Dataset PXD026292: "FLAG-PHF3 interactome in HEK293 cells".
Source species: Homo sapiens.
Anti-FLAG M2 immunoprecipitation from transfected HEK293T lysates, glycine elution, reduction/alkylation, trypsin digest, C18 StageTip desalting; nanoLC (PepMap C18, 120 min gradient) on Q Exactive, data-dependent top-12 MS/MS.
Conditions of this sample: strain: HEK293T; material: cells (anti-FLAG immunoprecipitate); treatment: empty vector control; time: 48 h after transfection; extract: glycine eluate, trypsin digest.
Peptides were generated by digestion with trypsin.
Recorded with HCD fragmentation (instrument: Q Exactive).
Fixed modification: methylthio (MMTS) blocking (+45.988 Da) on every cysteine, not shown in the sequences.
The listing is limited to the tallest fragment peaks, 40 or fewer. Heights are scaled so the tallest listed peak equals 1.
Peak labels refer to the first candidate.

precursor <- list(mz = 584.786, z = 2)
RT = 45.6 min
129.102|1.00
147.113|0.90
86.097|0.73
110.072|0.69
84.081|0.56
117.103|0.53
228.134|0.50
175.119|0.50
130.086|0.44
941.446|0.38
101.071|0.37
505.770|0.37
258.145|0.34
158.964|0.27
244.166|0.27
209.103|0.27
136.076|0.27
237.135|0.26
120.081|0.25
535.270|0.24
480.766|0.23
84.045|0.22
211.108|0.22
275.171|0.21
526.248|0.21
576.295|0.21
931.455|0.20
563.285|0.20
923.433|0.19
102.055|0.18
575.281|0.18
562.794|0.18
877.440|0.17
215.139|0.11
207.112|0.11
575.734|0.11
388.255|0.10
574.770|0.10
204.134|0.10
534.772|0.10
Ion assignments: 147.113 (y1 +K), 275.171 (y2 +Q), 388.255 (y3 +I), 941.446 (y7), 228.134 (b2 +VQ), 129.102 (y1-H2O), 130.086 (y1-NH3), 258.145 (y2-NH3), 877.440 (y7-CH4SO), 923.433 (y7-H2O), 526.248 (y8-H2O^2), 211.108 (b2-NH3), 84.045 (imm E-H2O), 84.081 (imm K-NH3), 86.097 (imm L/I), 101.071 (imm Q), 102.055 (imm E), 136.076 (imm Y)
Proposed sequence: VQEM(ox)NYIQK
Reliability: confident, 99%
PTMs: oxidation on M4
Theoretical neutral mass: 1167.5594 Da
Intensity explained: 56%
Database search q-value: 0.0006
Organism: Homo sapiens
Observed mass: 1167.557 Da
Order not shown by the fragments: V1-Q2, E3-Y6